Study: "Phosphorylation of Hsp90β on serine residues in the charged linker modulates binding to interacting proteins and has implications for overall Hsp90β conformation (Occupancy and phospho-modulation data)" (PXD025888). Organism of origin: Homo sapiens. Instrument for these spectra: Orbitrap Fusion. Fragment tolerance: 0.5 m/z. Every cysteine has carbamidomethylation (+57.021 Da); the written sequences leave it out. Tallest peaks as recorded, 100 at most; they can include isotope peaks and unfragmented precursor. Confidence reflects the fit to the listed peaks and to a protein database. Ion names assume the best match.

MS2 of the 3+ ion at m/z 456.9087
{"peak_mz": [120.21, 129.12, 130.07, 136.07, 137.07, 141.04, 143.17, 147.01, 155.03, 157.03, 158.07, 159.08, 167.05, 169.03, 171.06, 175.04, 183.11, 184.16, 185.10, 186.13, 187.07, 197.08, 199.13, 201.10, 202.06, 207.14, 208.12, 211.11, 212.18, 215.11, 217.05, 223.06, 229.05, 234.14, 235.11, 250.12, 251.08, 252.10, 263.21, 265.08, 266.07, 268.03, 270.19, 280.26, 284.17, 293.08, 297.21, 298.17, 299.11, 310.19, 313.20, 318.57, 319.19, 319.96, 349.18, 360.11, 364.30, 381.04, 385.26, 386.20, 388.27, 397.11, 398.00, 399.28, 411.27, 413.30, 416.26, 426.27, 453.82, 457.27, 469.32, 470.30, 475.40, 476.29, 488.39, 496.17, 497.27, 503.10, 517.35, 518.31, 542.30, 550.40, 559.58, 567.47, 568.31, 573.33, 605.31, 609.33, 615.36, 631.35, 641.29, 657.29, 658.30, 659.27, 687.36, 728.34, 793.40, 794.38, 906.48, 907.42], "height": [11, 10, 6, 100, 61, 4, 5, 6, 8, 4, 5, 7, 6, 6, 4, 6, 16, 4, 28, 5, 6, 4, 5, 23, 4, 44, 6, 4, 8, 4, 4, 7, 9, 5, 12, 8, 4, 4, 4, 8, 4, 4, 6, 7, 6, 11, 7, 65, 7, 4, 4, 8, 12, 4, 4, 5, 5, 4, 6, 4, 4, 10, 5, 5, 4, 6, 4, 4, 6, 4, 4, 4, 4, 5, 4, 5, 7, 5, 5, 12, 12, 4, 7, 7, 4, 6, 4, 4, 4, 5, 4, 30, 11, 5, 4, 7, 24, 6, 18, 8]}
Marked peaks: 136.07: immonium Y, 298.17: y(2), 207.14: a(2), 657.29: y(5), 185.10: y(1), 793.40: y(6), 906.48: y(7), 542.30: y(4), 235.11: b(2), 658.30: y(5) isotope, 397.11: y(6)^2+, 907.42: y(7) isotope, 794.38: y(6) isotope, 413.30: y(3), 217.05: b(2)-H2O
ID: AYEVLK(+8.01)DEDLR(+10.01)
P(correct): 99%
PTMs: a heavy SILAC label on K6 and a heavy SILAC label on R11
Calculated mass: 1367.7052 Da
Precursor error: -0.7 ppm
Explained intensity: 40%
From protein: DnaJ homolog subfamily C member 10 (DNAJC10, Q8IXB1)
Protein positions: 83-93
Protein's organism: Homo sapiens
Precursor neutral mass: 1367.704 Da
Stretches of unproven order: A1-Y2, E3-V4